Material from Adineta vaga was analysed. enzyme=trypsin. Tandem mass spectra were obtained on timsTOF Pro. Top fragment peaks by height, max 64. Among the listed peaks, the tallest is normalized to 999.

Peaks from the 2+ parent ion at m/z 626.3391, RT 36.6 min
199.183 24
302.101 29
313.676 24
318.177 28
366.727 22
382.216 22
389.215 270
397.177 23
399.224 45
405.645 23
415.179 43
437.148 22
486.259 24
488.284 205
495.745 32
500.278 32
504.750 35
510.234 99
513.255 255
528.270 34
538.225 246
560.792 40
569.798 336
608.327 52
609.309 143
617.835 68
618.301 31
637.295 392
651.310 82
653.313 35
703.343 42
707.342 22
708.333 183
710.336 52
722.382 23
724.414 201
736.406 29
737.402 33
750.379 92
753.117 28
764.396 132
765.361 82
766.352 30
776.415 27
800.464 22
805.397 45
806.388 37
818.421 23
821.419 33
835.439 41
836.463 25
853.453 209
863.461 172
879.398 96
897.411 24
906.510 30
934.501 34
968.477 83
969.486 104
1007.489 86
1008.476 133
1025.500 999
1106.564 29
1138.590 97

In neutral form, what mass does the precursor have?
Taking the proton mass 1.00728 off the m/z and then multiplying by 2 gives 1250.664 Da.

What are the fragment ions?
199.183 a2, 302.101 GDE internal, 318.177 y3, 389.215 y4, 399.224 b4, 488.284 y5, 513.255 y10++, 528.270 b5, 560.792 y11-H2O++, 569.798 y11++, 724.414 y7, 764.396 b7, 835.439 y8-H2O, 853.453 y8, 863.461 b8, 906.510 a9, 934.501 b9, 968.477 y9, 1007.489 y10-H2O, 1008.476 y10-NH3, 1025.500 y10, 1138.590 y11

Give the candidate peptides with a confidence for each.
LIGDEVHVAGNK
Probability correct: 0.99

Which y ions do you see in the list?
y3, y4, y5, y7, y8, y9, y10 and y11.

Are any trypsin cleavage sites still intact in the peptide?
Count: 0.

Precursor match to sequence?
Since the calculated m/z is 626.3382, the error works out to +1.4 ppm.

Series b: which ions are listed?
b4, b5, b7, b8 and b9.